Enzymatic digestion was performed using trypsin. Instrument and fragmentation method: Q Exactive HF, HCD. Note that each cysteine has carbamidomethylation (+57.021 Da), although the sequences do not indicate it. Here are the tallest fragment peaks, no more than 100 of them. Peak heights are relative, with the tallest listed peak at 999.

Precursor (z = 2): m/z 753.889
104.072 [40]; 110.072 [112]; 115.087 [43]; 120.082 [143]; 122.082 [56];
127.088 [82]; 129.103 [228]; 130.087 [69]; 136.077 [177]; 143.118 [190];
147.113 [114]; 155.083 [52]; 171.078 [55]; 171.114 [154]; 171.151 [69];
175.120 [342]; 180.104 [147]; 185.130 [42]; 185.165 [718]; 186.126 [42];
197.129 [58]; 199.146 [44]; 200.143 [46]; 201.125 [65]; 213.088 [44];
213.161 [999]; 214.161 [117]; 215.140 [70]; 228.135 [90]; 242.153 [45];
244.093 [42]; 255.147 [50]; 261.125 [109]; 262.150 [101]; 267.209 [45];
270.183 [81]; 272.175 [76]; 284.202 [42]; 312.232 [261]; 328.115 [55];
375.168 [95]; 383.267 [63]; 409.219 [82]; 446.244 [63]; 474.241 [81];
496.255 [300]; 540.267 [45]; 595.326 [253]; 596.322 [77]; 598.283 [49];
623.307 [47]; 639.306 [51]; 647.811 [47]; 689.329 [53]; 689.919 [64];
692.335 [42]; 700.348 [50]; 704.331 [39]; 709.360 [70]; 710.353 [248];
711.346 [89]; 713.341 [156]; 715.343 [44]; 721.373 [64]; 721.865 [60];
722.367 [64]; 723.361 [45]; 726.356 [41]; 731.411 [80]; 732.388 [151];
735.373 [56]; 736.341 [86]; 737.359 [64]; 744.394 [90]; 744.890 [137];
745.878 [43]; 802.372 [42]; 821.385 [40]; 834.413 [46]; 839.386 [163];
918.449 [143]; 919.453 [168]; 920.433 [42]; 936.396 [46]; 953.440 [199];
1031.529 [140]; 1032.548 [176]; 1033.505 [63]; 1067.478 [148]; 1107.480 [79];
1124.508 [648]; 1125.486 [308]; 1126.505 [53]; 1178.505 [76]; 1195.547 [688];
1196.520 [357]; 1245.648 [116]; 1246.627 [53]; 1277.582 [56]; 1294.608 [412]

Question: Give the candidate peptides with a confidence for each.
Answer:
- IVVAGNNEDVSFSR: 0.99

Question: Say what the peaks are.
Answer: 175.120 is y_1 +R, 262.150 is y_2 +S, 409.219 is y_3 +F, 496.255 is y_4 +S, 595.326 is y_5 +V, 710.353 is y_6 +D, 839.386 is y_7 +E, 953.440 is y_8 +N, 1067.478 is y_9 +N, 1124.508 is y_10 +G, 1195.547 is y_11 +A, 598.283 is y_11++, 1294.608 is y_12 +V, 647.811 is y_12++, 213.161 is b_2 +IV, 312.232 is b_3 +V, 383.267 is b_4 +A, 692.335 is y_6-H2O, 821.385 is y_7-H2O, 936.396 is y_8-NH3, 1107.480 is y_10-NH3, 1178.505 is y_11-NH3, 1277.582 is y_12-NH3, 639.306 is y_12-NH3++, 185.165 is a_2, 744.890 is precursor-H2O++, 143.118 is int(VA-CO), 171.114 is int(VA), 171.151 is int(VV-CO), 199.146 is int(VV), 228.135 is int(VAG), 244.093 is int(NE), 270.183 is int(VVA), 120.082 is immonium F

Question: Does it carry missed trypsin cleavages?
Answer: There are none.

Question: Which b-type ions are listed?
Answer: b2, b3 and b4.